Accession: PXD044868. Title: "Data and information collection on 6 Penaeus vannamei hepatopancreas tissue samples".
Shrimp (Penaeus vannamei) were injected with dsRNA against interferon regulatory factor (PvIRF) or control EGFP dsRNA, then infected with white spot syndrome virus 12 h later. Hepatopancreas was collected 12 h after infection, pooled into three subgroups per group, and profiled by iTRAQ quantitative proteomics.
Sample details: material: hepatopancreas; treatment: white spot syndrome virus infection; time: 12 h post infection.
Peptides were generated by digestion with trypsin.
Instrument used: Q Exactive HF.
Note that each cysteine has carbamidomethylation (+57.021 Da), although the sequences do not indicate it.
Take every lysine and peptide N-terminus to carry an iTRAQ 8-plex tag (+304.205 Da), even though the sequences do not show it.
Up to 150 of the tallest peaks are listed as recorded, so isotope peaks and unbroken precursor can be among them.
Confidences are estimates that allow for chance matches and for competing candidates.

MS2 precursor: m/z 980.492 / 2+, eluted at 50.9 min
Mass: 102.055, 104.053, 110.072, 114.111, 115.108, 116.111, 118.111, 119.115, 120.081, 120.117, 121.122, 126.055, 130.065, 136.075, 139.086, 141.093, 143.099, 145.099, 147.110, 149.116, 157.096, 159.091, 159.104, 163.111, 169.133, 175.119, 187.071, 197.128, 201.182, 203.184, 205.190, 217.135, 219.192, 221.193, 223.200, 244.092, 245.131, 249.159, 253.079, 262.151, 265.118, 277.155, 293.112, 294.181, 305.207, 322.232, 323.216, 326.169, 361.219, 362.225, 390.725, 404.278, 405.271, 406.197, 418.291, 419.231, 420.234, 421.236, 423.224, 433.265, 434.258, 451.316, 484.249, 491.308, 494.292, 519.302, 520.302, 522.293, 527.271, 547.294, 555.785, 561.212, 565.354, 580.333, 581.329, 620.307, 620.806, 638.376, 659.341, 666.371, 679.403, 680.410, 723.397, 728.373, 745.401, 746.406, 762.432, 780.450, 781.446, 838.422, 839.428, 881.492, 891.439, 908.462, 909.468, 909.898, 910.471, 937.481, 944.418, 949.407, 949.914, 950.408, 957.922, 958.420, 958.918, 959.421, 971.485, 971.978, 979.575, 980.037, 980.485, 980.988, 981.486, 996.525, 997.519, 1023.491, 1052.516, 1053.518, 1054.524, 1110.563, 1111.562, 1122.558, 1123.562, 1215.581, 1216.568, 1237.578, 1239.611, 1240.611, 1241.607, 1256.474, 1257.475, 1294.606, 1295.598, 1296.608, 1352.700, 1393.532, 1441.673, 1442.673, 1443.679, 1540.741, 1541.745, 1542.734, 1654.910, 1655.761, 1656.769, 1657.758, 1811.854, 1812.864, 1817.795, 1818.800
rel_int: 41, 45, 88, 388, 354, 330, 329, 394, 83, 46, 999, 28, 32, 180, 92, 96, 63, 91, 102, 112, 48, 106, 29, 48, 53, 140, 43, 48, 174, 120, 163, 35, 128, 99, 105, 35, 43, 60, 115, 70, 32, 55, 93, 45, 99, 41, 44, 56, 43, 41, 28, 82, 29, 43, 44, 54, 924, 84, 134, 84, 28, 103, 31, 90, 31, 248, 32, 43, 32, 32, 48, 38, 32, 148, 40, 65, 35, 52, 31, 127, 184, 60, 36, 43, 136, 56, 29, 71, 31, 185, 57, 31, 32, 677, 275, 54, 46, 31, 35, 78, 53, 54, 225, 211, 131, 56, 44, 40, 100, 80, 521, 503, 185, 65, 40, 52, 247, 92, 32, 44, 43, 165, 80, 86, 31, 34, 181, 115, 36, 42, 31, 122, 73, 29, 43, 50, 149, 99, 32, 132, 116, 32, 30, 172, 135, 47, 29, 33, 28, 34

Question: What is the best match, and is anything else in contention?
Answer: DVFGDVDYPTWVSR (very strong, 99%)

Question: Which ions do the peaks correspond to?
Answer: {"175.119": "y1", "262.151": "y2", "361.219": "y3", "547.294": "y4", "745.401": "y6", "908.462": "y7", "1023.491": "y8", "1122.558": "y9", "1237.578": "y10", "1294.606": "y11", "1441.673": "y12", "1540.741": "y13", "420.234": "b1", "519.302": "b2", "666.371": "b3", "723.397": "b4", "838.422": "b5", "937.481": "b6", "1052.516": "b7", "1215.581": "b8", "728.373": "y6-NH3", "891.439": "y7-NH3", "491.308": "a2", "638.376": "a3", "971.485": "parent-H2O 2+", "980.485": "parent 2+", "136.075": "imm Y", "159.091": "imm W", "114.111": "reporter ion", "115.108": "reporter ion", "116.111": "reporter ion", "118.111": "reporter ion", "119.115": "reporter ion", "120.117": "reporter ion", "121.122": "reporter ion", "421.236": "b1 iso1", "520.302": "b2 iso1", "746.406": "y6 iso1", "839.428": "b5 iso1", "909.468": "y7 iso1", "910.471": "y7 iso2", "971.978": "parent-H2O 2+ iso1", "980.988": "parent 2+ iso1", "981.486": "parent 2+ iso2", "1053.518": "b7 iso1", "1054.524": "b7 iso2", "1123.562": "y9 iso1", "1295.598": "y11 iso1", "1296.608": "y11 iso2", "1442.673": "y12 iso1", "1443.679": "y12 iso2", "1541.745": "y13 iso1"}